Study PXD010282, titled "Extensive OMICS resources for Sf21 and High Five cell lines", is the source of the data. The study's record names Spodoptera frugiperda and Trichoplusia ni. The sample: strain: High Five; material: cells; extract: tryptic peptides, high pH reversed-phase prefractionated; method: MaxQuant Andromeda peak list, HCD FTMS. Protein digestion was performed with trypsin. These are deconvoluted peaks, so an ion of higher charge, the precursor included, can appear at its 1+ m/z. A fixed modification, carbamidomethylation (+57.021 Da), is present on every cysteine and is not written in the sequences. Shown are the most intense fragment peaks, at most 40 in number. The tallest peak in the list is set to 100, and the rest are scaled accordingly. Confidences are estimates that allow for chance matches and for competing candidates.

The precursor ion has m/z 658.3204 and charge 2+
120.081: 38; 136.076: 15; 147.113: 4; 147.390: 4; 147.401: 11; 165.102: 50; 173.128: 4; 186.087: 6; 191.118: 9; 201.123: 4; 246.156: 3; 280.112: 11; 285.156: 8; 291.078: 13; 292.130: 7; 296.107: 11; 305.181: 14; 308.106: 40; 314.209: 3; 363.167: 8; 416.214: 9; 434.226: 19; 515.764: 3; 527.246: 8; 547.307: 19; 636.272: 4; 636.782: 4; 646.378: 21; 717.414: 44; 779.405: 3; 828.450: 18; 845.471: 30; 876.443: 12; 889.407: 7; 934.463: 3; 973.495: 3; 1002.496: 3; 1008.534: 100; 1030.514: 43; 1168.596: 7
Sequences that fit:
  FCYQAVIEGTK (confident)
Modifications: only the fixed ones
Formula: C59H90N14O18S
Intensity explained: 64%
Bonds covered: 8 of 10
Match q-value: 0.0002
Protein's organism: Trichoplusia ni
Fragment assignments:
- immonium F, 120.081
- immonium Y, 136.076
- y1, 147.113
- a2, 280.112
- int YQ, 292.130
- y3, 305.181
- b2, 308.106
- int YQA, 363.167
- y4-H2O, 416.214
- y4, 434.226
- y5, 547.307
- y6, 646.378
- y7, 717.414
- y8-NH3, 828.450
- y8, 845.471
- y9, 1008.534